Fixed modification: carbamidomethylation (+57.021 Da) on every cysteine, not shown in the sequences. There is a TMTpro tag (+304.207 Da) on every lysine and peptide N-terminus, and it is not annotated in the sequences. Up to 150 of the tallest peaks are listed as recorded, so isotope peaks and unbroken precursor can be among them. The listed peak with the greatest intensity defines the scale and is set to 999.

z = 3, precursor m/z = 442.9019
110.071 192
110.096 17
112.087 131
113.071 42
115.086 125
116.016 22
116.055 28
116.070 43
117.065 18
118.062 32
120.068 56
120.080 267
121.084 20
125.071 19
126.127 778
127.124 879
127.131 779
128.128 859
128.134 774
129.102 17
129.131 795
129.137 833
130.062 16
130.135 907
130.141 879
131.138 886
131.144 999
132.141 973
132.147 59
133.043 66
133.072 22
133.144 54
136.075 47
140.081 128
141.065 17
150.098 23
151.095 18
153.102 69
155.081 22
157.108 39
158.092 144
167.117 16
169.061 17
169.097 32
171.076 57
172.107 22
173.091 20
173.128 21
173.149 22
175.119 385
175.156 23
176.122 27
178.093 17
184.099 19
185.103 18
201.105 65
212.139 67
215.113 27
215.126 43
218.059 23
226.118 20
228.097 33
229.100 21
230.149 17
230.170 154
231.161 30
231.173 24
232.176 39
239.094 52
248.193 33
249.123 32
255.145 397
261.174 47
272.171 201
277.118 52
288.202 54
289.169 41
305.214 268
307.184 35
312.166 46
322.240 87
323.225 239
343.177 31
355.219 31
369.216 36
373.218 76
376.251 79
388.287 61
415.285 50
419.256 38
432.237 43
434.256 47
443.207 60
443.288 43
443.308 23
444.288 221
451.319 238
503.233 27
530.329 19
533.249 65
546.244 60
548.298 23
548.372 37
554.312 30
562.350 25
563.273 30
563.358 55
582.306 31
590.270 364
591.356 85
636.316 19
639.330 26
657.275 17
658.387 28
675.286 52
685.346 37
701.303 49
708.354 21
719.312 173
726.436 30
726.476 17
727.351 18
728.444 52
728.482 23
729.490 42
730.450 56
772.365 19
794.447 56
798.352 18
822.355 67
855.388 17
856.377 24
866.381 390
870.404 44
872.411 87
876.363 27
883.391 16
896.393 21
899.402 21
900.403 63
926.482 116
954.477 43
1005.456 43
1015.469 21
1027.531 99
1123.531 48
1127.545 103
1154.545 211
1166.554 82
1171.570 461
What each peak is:
| m/z | ion |
|---|---|
| 175.12 | y1 |
| 272.17 | y2 |
| 373.22 | y3 |
| 533.25 | y4 |
| 590.27 | y5 |
| 719.31 | y6 |
| 866.38 | y7 |
| 231.16 | b1++ |
| 369.22 | b3++ |
| 794.45 | b4 |
| 954.48 | b5 |
| 157.11 | y1-H2O |
| 158.09 | y1-NH3 |
| 255.15 | y2-NH3 |
| 701.30 | y6-H2O |
| 591.36 | b2-NH3 |
| 926.48 | a5 |
| 112.09 | imm R-NH3 |
| 120.08 | imm F |
| 133.04 | imm C(cam) |
| 305.21 | whole tag |
| 126.13 | reporter |
| 127.12 | reporter |
| 127.13 | reporter |
| 128.13 | reporter |
| 128.13 | reporter |
| 129.13 | reporter |
| 129.14 | reporter |
| 130.14 | reporter |
| 130.14 | reporter |
| 131.14 | reporter |
| 131.14 | reporter |
| 132.14 | reporter |
| 132.15 | reporter |
| 133.14 | reporter |
| 121.08 | imm F iso1 |
| 176.12 | y1 iso1 |
Call: RFEGCTPR (high)
Formula: C50[13C]7H92N16[15N]2O16S
Matched intensity: 71%
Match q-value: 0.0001
Order taken from the database: none

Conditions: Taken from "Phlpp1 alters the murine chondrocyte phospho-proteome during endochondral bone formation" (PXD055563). Sample: Mus musculus. The sample: material: chondrocytes; extract: total protein (unenriched); fraction: 11. The protease here was trypsin. Which instrument? Orbitrap Fusion Lumos.